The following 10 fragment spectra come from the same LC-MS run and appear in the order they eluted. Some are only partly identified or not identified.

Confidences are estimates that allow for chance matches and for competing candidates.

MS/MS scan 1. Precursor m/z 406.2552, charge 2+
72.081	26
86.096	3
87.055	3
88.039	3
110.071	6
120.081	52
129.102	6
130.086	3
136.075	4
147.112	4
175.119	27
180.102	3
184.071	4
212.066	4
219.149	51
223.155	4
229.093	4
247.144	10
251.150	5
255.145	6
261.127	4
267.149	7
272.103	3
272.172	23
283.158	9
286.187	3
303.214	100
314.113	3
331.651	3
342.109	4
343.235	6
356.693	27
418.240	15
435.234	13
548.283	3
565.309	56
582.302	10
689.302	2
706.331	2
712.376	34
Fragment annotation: no assignments
Leading candidate: not identified

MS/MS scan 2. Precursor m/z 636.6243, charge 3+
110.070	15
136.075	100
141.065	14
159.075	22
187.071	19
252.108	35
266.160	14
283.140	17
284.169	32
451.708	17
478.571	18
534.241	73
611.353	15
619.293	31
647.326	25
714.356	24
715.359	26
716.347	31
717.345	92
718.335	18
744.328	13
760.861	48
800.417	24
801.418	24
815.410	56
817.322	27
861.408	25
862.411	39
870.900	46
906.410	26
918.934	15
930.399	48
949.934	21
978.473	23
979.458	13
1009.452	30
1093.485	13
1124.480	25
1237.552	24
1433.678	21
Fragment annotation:
284.169 y2
611.353 y5
714.356 y6
815.410 y7
978.473 y8
715.359 y12^2+
861.408 y14^2+
187.071 b2
817.322 b7
930.399 b8
266.160 y2-H2O
159.075 a2
110.070 imm H
136.075 imm Y
Leading candidate: ADYESHNLYTCEVVHK
Est. probability: 90%

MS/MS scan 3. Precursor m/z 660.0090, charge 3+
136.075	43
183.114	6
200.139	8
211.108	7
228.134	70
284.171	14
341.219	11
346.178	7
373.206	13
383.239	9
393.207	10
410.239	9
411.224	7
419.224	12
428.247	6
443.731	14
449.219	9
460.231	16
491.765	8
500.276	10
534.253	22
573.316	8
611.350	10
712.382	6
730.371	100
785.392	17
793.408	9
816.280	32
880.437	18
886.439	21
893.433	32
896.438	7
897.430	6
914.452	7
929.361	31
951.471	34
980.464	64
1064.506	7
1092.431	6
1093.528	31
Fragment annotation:
373.206 y3
460.231 y4
573.316 y5
793.408 y7
880.437 y8
951.471 y9
228.134 b2
914.452 b8
211.108 b2-NH3
896.438 b8-H2O
897.430 b8-NH3
449.219 b8-NH3^2+
200.139 a2
341.219 internal NLI
136.075 imm Y
Leading candidate: (ac)-KGSKEDNLIASGYLSPEK
Est. probability: 30%
Lower-ranked matches: K(ac)GSKEDNLIASGYLSPEK (5%)
Too few site-determining ions to place the modification firmly.

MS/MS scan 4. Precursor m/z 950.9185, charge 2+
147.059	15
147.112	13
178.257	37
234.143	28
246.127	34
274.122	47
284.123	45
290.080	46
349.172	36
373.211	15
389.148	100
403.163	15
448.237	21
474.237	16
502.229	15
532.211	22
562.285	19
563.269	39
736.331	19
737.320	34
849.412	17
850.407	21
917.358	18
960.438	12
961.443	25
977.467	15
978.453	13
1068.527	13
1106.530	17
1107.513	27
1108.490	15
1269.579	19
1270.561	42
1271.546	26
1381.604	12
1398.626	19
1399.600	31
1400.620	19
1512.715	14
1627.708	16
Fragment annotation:
147.112 y1
234.143 y2
349.172 y3
448.237 y4
562.285 y5
736.331 y6
849.412 y7
978.453 y8
1107.513 y9
1270.561 y10
1399.600 y11
1627.708 y13
274.122 b2
389.148 b3
502.229 b4
960.438 y8-H2O
961.443 y8-NH3
1381.604 y11-H2O
246.127 a2
474.237 a4
290.080 internal C[+71.0371]D
403.163 internal C[+71.0371]DI
Leading candidate: VC[+71.0371]DIEYEQ[+0.9840]LC[+71.0371]NVDSK
Est. probability: 40%
Lower-ranked matches: VC[+71.0371]DIEYEQLC[+71.0371]N[+0.9840]VDSK (30%)
Too few site-determining ions to place the modification firmly.

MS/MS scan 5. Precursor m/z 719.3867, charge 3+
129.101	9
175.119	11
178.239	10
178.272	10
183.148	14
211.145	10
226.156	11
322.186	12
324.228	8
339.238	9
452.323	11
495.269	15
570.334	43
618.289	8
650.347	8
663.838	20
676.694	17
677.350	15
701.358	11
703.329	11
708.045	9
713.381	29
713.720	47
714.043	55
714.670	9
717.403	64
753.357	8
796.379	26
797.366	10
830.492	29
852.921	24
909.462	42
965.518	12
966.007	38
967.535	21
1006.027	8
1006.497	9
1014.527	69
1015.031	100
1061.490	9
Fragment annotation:
175.119 y1
570.334 y5
717.403 y6
830.492 y7
967.535 y8
796.379 y14^2+
852.921 y15^2+
909.462 y16^2+
966.007 y17^2+
1014.527 y18^2+
676.694 y18^3+
226.156 b2
339.238 b3
452.323 b4
663.838 b12^2+
1006.027 y18-NH3^2+
713.381 prec-H2O^3+
713.720 prec-NH3^3+
183.148 internal PI-CO
211.145 internal PI
324.228 internal PIL
495.269 internal HIFP
1015.031 y18^2+ 13C
Leading candidate: KPILISAAEEDHIFPANLR with a sodium ion in place of a proton (+21.982 Da) (unlocalised)
Est. probability: 90%

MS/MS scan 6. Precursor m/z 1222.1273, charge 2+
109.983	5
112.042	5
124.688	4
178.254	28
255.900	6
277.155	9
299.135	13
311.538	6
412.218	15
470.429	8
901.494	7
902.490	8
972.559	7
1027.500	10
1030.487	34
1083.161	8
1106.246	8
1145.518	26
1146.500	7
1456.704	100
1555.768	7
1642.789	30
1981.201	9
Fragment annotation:
1030.487 y9
1145.518 y10
1456.704 y13
1555.768 y14
1642.789 y15
1027.500 y19^2+
277.155 b2
299.135 internal PSN
412.218 internal LPSN
Leading candidate: YLLPSNISVPTIN(deam)NVHTSESTR
Est. probability: 85%
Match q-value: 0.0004

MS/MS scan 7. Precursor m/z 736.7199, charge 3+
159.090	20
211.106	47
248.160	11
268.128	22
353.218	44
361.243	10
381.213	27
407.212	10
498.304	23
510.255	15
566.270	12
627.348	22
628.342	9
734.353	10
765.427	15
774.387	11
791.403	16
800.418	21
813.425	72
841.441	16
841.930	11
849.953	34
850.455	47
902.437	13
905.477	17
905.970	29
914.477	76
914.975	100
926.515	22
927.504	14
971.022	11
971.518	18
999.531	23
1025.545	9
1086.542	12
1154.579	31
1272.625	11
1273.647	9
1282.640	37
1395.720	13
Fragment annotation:
248.160 y2
361.243 y3
498.304 y4
627.348 y5
813.425 y6
407.212 y6^2+
926.515 y7
800.418 y12^2+
849.953 y13^2+
914.477 y14^2+
971.022 y15^2+
999.531 y16^2+
211.106 b2
268.128 b3
381.213 b4
510.255 b5
765.427 b7
1025.545 b9
1154.579 b10
1282.640 b11
1395.720 b12
791.403 b13^2+
841.441 y13-NH3^2+
905.477 y14-H2O^2+
905.970 y14-NH3^2+
353.218 a4
566.270 internal IWEH
159.090 imm W
850.455 y13^2+ 13C
914.975 y14^2+ 13C
971.518 y15^2+ 13C
Leading candidate: IN(-nh3)GIEVRPYEQIWEHLTK
Est. probability: 75%

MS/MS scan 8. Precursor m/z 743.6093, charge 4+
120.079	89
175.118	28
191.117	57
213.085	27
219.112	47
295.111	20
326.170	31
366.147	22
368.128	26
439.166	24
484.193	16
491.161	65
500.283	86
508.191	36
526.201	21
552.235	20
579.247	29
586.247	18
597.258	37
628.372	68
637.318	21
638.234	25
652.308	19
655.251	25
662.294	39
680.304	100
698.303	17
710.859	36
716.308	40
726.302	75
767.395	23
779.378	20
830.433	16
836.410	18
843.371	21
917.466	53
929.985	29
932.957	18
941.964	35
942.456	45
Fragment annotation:
175.118 y1
500.283 y4
628.372 y5
830.433 y7
917.466 y8
637.318 y12^2+
710.859 y13^2+
767.395 y14^2+
941.964 y17^2+
219.112 b2
597.258 b6
843.371 b8
932.957 y17-H2O^2+
579.247 b6-H2O
680.304 b7-CH4SO
726.302 b7-H2O
191.117 a2
326.170 internal PID
368.128 internal GYM(ox)
439.166 internal AGYM(ox)
120.079 imm F
Leading candidate: FASAGYM(ox)VFVPDILFGDAISSDKPIDR + an aluminium ion in place of three protons (+23.958 Da) (site open)
Est. probability: 40%

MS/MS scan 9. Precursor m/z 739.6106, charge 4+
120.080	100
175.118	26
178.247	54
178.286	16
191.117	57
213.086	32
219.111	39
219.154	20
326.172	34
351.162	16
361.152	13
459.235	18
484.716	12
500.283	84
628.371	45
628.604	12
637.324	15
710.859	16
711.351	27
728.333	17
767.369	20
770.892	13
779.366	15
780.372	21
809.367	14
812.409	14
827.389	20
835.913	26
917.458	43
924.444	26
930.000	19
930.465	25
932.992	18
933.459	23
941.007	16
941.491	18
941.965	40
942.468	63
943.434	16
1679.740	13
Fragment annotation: no assignments
Leading candidate: not identified

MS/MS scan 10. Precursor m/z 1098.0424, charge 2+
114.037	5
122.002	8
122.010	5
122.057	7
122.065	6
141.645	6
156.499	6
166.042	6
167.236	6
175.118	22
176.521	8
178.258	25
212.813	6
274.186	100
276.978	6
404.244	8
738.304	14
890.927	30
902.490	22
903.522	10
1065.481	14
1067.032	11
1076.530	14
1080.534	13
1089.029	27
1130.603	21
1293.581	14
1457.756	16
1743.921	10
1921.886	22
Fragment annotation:
175.118 y1
274.186 y2
902.490 y8
1130.603 y10
1457.756 y13
738.304 b7
1065.481 b10
1293.581 b12
1921.886 b18
1089.029 prec-H2O^2+
Leading candidate: SVIDGLDVLDLDETILGDVR with a calcium ion in place of two protons (+37.947 Da); the site is not settled
Est. probability: 40%

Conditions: Recorded for this sample: organism: Saccharomyces cerevisiae. The protease here was trypsin. For these spectra the fragmentation method was HCD.